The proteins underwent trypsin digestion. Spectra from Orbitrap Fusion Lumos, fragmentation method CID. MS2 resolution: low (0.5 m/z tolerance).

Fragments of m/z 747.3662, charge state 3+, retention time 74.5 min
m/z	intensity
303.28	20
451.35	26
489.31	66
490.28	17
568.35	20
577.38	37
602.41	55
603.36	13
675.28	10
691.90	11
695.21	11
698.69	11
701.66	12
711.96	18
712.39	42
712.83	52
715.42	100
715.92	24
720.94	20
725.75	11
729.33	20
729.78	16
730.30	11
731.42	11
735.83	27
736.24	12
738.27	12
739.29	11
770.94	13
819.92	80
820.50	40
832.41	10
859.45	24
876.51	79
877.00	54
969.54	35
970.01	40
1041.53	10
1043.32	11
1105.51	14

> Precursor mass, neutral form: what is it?
Computed: 2239.077 Da. Method: (m/z − 1.00728) × 3.

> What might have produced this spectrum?
(tmtpro)-ASNPGQFESDSDVLWQR
Chance of being right: 99%
Next best: none

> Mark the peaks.
303.28 = y2, 489.31 = y3, 490.28 = y3 isotope, 568.35 = b8^2, 577.38 = b3, 602.41 = y4, 603.36 = y4 isotope, 712.83 = b11^2, 819.92 = b13^2, 832.41 = y14^2, 859.45 = b6, 876.51 = b14^2, 969.54 = b15^2, 1105.51 = y9

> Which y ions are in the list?
y2, y3, y4, y9 and y14.